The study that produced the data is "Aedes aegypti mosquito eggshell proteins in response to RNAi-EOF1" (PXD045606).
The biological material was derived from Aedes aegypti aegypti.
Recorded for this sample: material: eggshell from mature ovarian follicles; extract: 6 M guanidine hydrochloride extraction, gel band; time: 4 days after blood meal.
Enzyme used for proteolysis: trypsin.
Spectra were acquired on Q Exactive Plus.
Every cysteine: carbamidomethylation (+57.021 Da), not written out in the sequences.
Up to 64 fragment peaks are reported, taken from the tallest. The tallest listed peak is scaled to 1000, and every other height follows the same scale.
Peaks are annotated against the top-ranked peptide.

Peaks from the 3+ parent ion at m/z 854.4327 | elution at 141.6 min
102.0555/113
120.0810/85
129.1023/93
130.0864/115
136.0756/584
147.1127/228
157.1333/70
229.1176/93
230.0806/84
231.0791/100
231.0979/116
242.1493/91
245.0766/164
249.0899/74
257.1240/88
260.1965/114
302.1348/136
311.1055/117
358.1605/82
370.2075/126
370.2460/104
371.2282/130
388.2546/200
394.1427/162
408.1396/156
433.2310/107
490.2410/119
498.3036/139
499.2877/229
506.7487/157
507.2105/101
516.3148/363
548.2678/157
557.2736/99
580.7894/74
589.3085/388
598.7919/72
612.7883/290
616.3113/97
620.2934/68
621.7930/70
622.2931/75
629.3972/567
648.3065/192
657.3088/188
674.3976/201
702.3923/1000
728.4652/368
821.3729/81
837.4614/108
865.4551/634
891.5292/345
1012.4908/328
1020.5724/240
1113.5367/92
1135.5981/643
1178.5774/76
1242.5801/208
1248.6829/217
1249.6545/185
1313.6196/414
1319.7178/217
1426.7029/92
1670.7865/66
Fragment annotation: 147.1127 (y1+) | 260.1965 (y2+) | 388.2546 (y3+) | 516.3148 (y4+) | 629.3972 (y5+) | 728.4652 (y6+) | 891.5292 (y7+) | 1020.5724 (y8+) | 1135.5981 (y9+) | 1248.6829 (y10+) | 1319.7178 (y11+) | 490.2410 (b4+) | 589.3085 (b5+) | 702.3923 (b6+) | 865.4551 (b7+) | 433.2310 (b7++) | 1012.4908 (b8+) | 506.7487 (b8++) | 1113.5367 (b9+) | 557.2736 (b9++) | 1242.5801 (b10+) | 621.7930 (b10++) | 1313.6196 (b11+) | 657.3088 (b11++) | 1426.7029 (b12+) | 129.1023 (y1-H2O+) | 130.0864 (y1-NH3+) | 370.2460 (y3-H2O+) | 371.2282 (y3-NH3+) | 498.3036 (y4-H2O+) | 499.2877 (y4-NH3+) | 548.2678 (b9-H2O++) | 1178.5774 (b10-CH4SO+) | 612.7883 (b10-H2O++) | 648.3065 (b11-H2O++) | 674.3976 (a6+) | 837.4614 (a7+) | 229.1176 (int EV) | 231.0791 (int M(ox)T-H2O) | 231.0979 (int TE) | 242.1493 (int IQ) | 245.0766 (int DE) | 249.0899 (int M(ox)T) | 257.1240 (int QQ) | 302.1348 (int TEA) | 311.1055 (int YM(ox)) | 358.1605 (int IDE) | 370.2075 (int IQQ) | 408.1396 (int DEY) | 507.2105 (int DEYV) | 102.0555 (immonium E) | 120.0810 (immonium F) | 136.0756 (immonium Y) | 622.2931 (b10++ isotope)
Shortlist:
#1 RGFEVIYM(ox)TEAIDEYVIQQLK, probability 0.99
Modifications: oxidation on M8; Molecular formula: C116H181N27O36S; Theoretical neutral mass: 2560.2883 Da; Backbone bonds with an ion: 17 of 20; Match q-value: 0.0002; Residues the ladder does not order: R1-E4